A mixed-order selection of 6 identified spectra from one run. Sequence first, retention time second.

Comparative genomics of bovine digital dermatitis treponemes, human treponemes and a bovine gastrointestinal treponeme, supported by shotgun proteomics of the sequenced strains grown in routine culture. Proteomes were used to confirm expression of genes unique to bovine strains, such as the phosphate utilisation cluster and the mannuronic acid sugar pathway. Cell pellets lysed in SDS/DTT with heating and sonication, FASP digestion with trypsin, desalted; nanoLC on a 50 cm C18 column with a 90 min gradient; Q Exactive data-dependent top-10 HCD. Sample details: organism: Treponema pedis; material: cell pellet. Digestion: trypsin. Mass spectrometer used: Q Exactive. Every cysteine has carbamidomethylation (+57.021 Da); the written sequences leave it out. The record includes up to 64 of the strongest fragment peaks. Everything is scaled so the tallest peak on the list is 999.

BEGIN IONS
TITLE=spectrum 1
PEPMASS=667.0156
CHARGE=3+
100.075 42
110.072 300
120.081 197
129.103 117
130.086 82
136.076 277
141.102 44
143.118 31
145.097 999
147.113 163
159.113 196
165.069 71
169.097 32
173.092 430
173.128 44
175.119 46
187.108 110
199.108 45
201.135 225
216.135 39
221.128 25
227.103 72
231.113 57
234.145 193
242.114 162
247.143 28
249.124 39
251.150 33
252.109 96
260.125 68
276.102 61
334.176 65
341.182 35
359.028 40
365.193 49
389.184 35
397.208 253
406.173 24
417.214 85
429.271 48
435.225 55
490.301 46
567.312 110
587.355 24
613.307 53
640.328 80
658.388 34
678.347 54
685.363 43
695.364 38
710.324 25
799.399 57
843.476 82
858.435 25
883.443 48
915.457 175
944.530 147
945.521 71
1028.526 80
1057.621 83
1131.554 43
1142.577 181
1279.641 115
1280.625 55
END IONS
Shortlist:
1. TASVFTIHNIGYQGIYSK | high
Interpreted peaks:
ion	m/z
a2	145.097
b2	173.092
immonium H	110.072
immonium Y	136.076
y3	397.208
immonium F	120.081
internal SV-CO	159.113
y2	234.145
y10	1142.577
y8	915.457
y1	147.113
b3-H2O	242.114
y1-H2O	129.103
y11	1279.641
y5	567.312
internal SV	187.108
internal HN	252.109
y1-NH3	130.086
y11(2+)	640.328
b3	260.125
internal SVF	334.176
internal FT-H2O	231.113
internal SVFT	435.225
y6-NH3	678.347
internal IHN	365.193
b16(2+)	883.443
y3(2+)	199.108
y2-H2O	216.135
internal FT	249.124
y6	695.364
b4-H2O	341.182
internal IH	251.150
internal SV-H2O	169.097
internal VF	247.143
y7	858.435
internal FT-CO	221.128
internal GYQG	406.173
RT: 49.5 min

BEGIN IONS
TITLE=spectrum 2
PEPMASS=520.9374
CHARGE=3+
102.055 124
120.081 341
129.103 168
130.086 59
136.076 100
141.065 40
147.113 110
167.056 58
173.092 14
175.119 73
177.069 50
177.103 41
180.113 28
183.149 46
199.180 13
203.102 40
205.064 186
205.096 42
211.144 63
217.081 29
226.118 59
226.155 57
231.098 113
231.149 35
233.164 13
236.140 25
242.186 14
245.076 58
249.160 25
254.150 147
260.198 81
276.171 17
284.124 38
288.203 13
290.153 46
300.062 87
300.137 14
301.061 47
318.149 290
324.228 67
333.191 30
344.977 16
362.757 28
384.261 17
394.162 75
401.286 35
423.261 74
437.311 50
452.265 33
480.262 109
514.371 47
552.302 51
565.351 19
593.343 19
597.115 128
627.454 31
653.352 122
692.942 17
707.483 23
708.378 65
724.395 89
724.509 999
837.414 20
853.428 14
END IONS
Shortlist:
1. KFGFIDEATEYLK | high
Interpreted peaks:
ion	m/z
immonium F	120.081
y1-H2O	129.103
immonium E	102.055
y5	653.352
y1	147.113
b4	480.262
immonium Y	136.076
y6	724.395
y2	260.198
internal TEY	394.162
y3	423.261
b6	708.378
y1-NH3	130.086
y4	552.302
a4	452.265
b3	333.191
b7	837.414
a5	565.351
b5	593.343
b2	276.171
y2-H2O	242.186
y7	853.428
Looks chimeric with: M(+15.99)GIPLILIR [z=2] - y1 175.119, b2 205.064, y2 288.203, b3 318.149, y3 401.286, y4 514.371, y5 627.454, y6 724.509
RT: 57.9 min

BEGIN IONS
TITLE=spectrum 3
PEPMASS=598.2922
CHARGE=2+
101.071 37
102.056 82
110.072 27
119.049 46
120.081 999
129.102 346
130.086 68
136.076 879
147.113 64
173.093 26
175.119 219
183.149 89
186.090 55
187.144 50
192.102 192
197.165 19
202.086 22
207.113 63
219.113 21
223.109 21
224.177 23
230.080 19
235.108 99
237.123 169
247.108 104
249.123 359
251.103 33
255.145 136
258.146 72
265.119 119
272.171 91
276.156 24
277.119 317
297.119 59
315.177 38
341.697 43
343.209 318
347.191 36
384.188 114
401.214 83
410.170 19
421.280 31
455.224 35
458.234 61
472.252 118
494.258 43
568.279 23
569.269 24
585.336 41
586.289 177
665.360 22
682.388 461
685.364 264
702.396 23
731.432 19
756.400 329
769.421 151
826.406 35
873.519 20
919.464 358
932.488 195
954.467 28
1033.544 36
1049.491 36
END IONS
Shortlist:
1. FEYAVQDAPR | high
Interpreted peaks:
ion	m/z
immonium F	120.081
immonium Y	136.076
a2	249.123
y8	919.464
y7	756.400
y3	343.209
b2	277.119
y6	685.364
y1	175.119
y5	586.289
y2-NH3	255.145
internal YA	235.108
y2	272.171
immonium E	102.056
internal YA-CO	207.113
y4	458.234
immonium Q	101.071
y5-NH3	569.269
y5-H2O	568.279
Looks chimeric with: KLQGQFFAEK [z=2] - y1 147.113, y2 276.156, y3 347.191, y4 494.258, b6 702.396, y7 826.406, y8 954.467
RT: 34.5 min

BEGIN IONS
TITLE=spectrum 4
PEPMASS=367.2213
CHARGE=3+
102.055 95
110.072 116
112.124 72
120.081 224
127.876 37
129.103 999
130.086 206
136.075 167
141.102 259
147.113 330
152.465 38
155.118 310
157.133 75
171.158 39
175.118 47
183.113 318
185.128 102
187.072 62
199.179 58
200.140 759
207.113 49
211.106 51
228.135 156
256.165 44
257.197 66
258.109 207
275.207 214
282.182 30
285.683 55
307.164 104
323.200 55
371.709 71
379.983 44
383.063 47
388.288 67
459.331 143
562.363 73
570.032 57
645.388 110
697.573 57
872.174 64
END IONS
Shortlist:
1. NILNGEALKK | high
Interpreted peaks:
ion	m/z
y1-H2O	129.103
a2	200.140
y1	147.113
y2	275.207
internal GEA	258.109
y1-NH3	130.086
b2	228.135
y4	459.331
y6	645.388
immonium E	102.055
y7-NH3(2+)	371.709
y3	388.288
y2-H2O	257.197
y6(2+)	323.200
y5-H2O(2+)	285.683
b2-NH3	211.106
RT: 34.3 min

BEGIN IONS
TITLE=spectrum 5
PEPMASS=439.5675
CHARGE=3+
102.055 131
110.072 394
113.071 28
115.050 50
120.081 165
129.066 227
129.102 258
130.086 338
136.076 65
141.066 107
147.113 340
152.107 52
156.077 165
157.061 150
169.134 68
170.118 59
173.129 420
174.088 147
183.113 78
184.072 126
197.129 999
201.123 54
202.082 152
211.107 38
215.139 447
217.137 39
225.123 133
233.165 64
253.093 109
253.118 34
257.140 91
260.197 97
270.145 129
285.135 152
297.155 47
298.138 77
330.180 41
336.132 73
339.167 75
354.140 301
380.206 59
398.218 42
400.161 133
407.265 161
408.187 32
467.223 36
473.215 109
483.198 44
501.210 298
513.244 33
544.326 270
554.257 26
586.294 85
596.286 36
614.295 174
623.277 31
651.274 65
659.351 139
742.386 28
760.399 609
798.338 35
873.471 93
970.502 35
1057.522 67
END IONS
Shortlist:
1. ELNSLTDHFIK | high
Interpreted peaks:
ion	m/z
y6	760.399
a2	215.139
immonium H	110.072
y1	147.113
y1-NH3	130.086
internal TDH	354.140
internal TDHF	501.210
y4	544.326
y1-H2O	129.102
immonium F	120.081
y3	407.265
y5	659.351
internal DHF	400.161
b2-H2O	225.123
a1	102.055
y2	260.197
b3-H2O	339.167
internal TDH-H2O	336.132
y9-NH3	1057.522
internal HFI	398.218
y5(2+)	330.180
internal LTDH	467.223
internal DHFI	513.244
y6-H2O	742.386
RT: 41.4 min

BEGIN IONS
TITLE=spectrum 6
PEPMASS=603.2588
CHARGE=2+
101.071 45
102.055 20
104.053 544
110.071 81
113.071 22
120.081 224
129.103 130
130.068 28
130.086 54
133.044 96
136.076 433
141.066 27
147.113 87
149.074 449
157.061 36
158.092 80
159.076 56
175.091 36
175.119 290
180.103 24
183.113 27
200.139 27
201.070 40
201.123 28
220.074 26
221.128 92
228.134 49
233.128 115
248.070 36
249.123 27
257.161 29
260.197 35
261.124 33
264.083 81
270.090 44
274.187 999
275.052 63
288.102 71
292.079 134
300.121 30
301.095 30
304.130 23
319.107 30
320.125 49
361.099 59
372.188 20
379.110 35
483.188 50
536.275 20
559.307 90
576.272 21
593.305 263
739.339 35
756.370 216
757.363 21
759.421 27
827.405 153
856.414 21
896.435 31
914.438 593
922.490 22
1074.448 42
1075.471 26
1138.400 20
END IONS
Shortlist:
1. MCSAYGFDVR | high
Interpreted peaks:
ion	m/z
y2	274.187
y8	914.438
immonium M	104.053
immonium Y	136.076
y1	175.119
y5	593.305
immonium F	120.081
y6	756.370
y7	827.405
b2	292.079
immonium C(cam)	133.044
a2	264.083
y1-NH3	158.092
b3-H2O	361.099
internal SA	159.076
internal YGFD	483.188
internal GFD	320.125
internal CS	248.070
b3	379.110
y6-NH3	739.339
y8-H2O	896.435
internal CSA	319.107
internal CSA-H2O	301.095
y2-NH3	257.161
internal SA-H2O	141.066
internal CS-CO	220.074
y5-NH3	576.272
y3-NH3	372.188
RT: 39.6 min